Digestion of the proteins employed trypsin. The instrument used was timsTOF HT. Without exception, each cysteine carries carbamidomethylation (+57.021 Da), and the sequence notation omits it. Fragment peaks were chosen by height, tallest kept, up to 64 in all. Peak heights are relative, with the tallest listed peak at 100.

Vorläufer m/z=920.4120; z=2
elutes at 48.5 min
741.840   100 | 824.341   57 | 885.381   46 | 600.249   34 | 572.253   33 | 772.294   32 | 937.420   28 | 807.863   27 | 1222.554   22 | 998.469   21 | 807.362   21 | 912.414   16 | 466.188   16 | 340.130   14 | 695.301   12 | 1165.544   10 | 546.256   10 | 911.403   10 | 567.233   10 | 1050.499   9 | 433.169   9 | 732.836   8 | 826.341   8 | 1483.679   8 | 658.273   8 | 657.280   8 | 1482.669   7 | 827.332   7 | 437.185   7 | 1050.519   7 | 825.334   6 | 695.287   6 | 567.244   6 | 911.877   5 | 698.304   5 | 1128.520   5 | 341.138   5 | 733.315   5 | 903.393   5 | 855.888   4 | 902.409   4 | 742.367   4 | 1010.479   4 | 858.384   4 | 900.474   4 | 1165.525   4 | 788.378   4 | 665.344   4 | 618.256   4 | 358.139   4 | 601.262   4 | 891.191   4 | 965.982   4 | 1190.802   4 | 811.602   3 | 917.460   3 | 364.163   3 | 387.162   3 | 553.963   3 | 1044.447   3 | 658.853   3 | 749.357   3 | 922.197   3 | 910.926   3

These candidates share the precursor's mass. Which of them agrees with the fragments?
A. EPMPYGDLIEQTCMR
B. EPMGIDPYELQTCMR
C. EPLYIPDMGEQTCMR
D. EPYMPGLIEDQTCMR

Candidate A.

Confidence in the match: confident, 99%
Peaks accounted for:
mz,ion
340.130,b3-H2O
358.139,b3
433.169,int PYGD
437.185,b4-H2O
466.188,y3
546.256,int PYGDL
567.233,y4
600.249,b5-H2O
618.256,b5
657.280,b6-H2O
695.301,y5
732.836,y12-H2O++
733.315,y12-NH3++
741.840,y12++
772.294,b7-H2O
807.362,y13++
807.863,y13++ iso1
824.341,y6
855.888,y14++
885.381,b8-H2O
903.393,b8
911.403,prec-H2O++
911.877,prec-NH3++
937.420,y7
998.469,b9-H2O
1050.499,y8
1165.525,y9
1222.554,y10
1482.669,y12
1483.679,y12 iso1